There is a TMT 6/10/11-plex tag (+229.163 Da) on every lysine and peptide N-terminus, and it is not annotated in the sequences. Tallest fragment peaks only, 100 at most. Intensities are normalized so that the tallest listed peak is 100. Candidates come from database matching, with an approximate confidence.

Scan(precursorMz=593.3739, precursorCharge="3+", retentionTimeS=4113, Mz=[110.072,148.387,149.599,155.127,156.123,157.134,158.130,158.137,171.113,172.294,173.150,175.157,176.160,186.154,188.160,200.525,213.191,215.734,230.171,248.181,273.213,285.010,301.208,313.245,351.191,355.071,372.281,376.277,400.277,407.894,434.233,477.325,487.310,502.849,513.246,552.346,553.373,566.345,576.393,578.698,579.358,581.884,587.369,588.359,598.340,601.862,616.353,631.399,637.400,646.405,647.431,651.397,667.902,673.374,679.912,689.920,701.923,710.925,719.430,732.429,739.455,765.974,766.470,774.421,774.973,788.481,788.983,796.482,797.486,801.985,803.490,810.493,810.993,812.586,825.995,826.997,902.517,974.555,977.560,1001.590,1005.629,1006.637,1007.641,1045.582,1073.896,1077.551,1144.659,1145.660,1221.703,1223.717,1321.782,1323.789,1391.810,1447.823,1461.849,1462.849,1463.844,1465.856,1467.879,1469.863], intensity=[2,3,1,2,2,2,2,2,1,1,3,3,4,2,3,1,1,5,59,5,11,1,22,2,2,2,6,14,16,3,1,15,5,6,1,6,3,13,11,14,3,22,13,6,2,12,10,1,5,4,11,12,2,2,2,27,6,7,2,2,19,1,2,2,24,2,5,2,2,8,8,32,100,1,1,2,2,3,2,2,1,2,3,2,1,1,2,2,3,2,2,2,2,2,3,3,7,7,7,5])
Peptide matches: {"AVSEGTKAVTK": "99%"}
Molecular formula: C70[13C]12H143N16[15N]3O23
Calculated monoisotopic mass: 1777.0918 Da
Bond coverage: 10 of 10
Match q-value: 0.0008
Cleavage: one end was not made by the enzyme
Order not fixed by the main ion series: none
Fragment matches: 230.171 cleaved tag, 273.213 a(1), 301.208 b(1), 372.281 a(2), 376.277 y(1), 400.277 b(2), 477.325 y(2), 487.310 b(3), 502.849 y(5)^2, 553.373 y(6)^2, 566.345 b(7)^2, 576.393 y(3), 581.884 y(7)^2, 587.369 precursor-H2O^3, 588.359 a(4), 598.340 b(4)-H2O, 601.862 b(8)^2, 616.353 b(4), 637.400 y(8)-H2O^2, 646.405 y(8)^2, 647.431 y(4), 651.397 b(9)^2, 673.374 b(5), 689.920 y(9)^2, 701.923 b(10)^2, 739.455 y(10)^2, 774.421 b(6)

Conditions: Organism of origin: Homo sapiens. Protein digestion was performed with trypsin. Instrument: Q Exactive HF (fragmentation by HCD).